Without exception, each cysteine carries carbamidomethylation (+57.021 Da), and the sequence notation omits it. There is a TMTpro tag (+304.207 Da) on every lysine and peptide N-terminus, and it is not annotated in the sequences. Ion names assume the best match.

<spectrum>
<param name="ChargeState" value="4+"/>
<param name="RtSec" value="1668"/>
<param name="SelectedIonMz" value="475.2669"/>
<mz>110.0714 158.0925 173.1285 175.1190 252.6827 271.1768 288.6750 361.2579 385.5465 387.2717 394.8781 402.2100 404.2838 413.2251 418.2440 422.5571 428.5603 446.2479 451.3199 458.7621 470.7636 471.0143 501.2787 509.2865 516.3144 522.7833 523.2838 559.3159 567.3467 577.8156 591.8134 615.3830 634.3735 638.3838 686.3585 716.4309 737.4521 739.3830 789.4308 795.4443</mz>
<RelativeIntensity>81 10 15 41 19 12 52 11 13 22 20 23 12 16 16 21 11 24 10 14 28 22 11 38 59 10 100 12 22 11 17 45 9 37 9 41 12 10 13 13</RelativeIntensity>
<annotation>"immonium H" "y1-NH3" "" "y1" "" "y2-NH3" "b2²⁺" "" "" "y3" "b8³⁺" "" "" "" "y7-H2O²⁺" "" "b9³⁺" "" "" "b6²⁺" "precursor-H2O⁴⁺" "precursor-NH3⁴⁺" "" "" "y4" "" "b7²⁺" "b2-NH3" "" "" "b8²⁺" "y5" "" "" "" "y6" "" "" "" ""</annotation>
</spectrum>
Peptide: RDPSVGEHTVEVLR (confidence 99%)
Calculated monoisotopic mass: 1897.0342 Da
Precursor error: +2.3 ppm
Protein: Alpha-methylacyl-CoA racemase (Amacr, O09174)
Position in protein: 341-354

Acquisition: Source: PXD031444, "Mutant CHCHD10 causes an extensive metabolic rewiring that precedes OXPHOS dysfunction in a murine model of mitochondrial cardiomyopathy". The sample was sourced from Mus musculus. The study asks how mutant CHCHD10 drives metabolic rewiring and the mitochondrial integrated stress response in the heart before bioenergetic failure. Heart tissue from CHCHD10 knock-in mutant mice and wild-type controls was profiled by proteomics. Sample details: material: heart. The proteins had been digested by trypsin. Tandem mass spectra were obtained on Orbitrap Fusion Lumos by means of HCD fragmentation.